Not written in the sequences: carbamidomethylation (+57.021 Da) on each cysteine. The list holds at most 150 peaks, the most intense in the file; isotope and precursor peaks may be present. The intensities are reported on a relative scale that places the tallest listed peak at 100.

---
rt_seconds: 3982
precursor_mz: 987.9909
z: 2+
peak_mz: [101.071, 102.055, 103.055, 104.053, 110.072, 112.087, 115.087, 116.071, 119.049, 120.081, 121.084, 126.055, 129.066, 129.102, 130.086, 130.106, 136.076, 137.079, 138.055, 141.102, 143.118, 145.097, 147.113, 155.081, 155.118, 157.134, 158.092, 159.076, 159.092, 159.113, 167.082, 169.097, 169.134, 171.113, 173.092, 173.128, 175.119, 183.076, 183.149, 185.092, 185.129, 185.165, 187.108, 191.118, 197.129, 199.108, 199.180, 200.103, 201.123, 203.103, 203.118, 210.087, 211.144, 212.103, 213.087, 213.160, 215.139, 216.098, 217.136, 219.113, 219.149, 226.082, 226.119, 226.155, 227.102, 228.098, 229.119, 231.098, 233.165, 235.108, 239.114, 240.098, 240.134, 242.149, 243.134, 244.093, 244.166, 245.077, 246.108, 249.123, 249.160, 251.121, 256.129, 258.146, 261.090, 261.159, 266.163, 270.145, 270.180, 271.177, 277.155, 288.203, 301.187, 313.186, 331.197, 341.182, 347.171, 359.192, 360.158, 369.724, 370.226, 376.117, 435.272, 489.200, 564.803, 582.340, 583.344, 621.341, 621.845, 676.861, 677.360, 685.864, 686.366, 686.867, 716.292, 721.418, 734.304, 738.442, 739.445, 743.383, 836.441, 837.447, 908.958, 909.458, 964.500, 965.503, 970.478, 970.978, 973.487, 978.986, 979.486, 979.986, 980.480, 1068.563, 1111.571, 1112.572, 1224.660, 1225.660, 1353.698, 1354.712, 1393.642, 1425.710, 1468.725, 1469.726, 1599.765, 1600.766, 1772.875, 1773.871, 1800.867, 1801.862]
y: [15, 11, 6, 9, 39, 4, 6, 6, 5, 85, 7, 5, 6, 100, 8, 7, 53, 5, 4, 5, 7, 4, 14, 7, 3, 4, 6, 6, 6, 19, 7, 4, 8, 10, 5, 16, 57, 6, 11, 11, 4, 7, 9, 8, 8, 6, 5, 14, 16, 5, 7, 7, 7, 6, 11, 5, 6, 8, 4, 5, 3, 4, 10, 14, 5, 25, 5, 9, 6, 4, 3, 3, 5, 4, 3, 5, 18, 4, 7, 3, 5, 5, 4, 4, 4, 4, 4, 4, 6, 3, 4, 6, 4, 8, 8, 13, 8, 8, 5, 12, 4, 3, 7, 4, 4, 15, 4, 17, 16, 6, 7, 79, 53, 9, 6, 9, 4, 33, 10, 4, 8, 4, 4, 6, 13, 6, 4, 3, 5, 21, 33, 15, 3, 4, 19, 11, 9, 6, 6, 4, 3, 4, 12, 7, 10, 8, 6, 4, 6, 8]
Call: ASSIMDELFQDRFFLR, almost certain
Molecular formula: C89H135N23O26S
Bond coverage: 12 of 15
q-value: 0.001
Measured neutral mass: 1973.967 Da
Ions assigned:
101.071 immonium Q
102.055 immonium E
104.053 immonium M
112.087 immonium R-NH3
120.081 immonium F
121.084 immonium F iso1
158.092 y1-NH3
159.076 b2
173.128 internal SI-CO
175.119 y1
201.123 internal SI
215.139 internal EL-CO
216.098 internal QD-CO
228.098 b3-H2O
233.165 internal LF-CO
243.134 internal EL
244.093 internal QD
245.077 internal DE
246.108 b3
261.159 internal LF
271.177 y2-NH3
288.203 y2
331.197 a4
341.182 b4-H2O
359.192 b4
360.158 internal IMD
376.117 internal MDE
435.272 y3
489.200 internal IMDE
564.803 y8++
582.340 y4
583.344 y4 iso1
621.341 y9++
621.845 y9++ iso1
676.861 y10-H2O++
677.360 y10-H2O++ iso1
685.864 y10++
686.366 y10++ iso1
686.867 y10++ iso2
716.292 b7-H2O
721.418 y5-NH3
734.304 b7
738.442 y5
739.445 y5 iso1
743.383 y11++
836.441 y6-NH3
837.447 y6-NH3 iso1
908.958 y14++
909.458 y14++ iso1
964.500 y7-NH3
965.503 y7-NH3 iso1
978.986 p-H2O++
979.486 p-NH3++
979.986 p-NH3++ iso1
980.480 p-NH3++ iso2
1111.571 y8-NH3
1112.572 y8-NH3 iso1
1224.660 y9-NH3
1225.660 y9-NH3 iso1
1353.698 y10-NH3
1354.712 y10-NH3 iso1
1393.642 b12
1468.725 y11-NH3
1469.726 y11-NH3 iso1
1599.765 y12-NH3
1600.766 y12-NH3 iso1
1772.875 a15
1773.871 a15 iso1
1800.867 b15
1801.862 b15 iso1

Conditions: Digestion: trypsin. The instrument used was Q Exactive HF-X.